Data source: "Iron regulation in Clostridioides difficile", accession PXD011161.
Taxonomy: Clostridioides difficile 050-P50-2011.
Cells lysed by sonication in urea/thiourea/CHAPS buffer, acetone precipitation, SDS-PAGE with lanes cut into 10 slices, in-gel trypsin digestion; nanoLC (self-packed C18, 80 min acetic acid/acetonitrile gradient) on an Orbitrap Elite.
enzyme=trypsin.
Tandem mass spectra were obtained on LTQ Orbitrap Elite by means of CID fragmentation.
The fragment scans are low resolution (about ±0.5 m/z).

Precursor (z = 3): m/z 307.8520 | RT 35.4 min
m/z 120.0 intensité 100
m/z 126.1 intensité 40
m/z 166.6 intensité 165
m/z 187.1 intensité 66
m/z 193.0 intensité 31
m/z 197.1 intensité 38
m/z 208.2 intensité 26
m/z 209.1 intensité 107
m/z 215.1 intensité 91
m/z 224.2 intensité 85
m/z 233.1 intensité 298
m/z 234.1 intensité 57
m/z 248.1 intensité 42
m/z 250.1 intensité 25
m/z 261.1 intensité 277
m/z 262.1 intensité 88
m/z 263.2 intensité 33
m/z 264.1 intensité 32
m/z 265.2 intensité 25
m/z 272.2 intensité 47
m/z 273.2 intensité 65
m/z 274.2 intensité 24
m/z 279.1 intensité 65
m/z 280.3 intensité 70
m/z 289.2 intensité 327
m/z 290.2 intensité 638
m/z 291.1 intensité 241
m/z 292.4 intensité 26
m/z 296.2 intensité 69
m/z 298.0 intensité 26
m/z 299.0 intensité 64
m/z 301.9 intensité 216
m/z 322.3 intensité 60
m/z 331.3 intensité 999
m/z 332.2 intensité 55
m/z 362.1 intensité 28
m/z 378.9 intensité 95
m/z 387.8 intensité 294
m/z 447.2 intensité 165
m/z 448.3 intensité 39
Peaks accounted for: 120.0 imm. F, 166.6 y(3)++, 224.2 y(4)++, 233.1 a(2), 261.1 b(2), 301.9 parent-H2O+++, 331.3 y(6)++, 362.1 b(3), 387.8 y(7)++, 447.2 y(4), 448.3 y(4) iso1
Putative peptide: FLTLN[Deamidated]GKK
Match probability: 0.98
Runners-up: -
PTMs: deamidation on N5 | Formula: C43H72N10O12 | Calculated mass: 920.5331 Da | Mass error: +1.1 ppm | Bonds covered: 5 of 7 | Residues the ladder does not order: G6-K8